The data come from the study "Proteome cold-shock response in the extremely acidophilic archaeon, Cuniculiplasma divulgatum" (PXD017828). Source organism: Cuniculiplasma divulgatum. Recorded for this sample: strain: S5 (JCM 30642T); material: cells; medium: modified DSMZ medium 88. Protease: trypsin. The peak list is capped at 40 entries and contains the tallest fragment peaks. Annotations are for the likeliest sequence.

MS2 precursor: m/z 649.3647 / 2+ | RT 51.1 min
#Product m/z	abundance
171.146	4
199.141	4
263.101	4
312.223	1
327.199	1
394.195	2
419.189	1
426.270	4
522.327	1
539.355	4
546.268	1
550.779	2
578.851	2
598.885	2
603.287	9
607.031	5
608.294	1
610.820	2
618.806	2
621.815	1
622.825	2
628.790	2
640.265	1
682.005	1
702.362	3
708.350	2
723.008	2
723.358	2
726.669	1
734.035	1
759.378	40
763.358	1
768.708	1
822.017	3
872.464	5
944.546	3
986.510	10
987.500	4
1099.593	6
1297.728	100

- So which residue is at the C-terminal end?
  It is arginine (R).

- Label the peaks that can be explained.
  m/z 546.268: y5
m/z 603.287: y6 +G
m/z 702.362: y7 +V
m/z 759.378: y8 +G
m/z 872.464: y9 +I
m/z 986.510: y10 +N
m/z 1099.593: y11 +I
m/z 199.141: b2 +VV
m/z 312.223: b3 +I
m/z 426.270: b4 +N
m/z 539.355: b5 +I
m/z 522.327: b5-NH3
m/z 1297.728: parent

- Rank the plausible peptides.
    VVINIGVGQAGDR | 0.99

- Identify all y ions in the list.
  y5, y6, y7, y8, y9, y10 and y11.

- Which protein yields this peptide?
  Large ribosomal subunit protein uL5 (rpl5, A0A1N5VXM5), residues 15 to 27.

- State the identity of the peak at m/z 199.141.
  It is b2 at m/z 199.141: the first 2 residues (VV), charge 1+.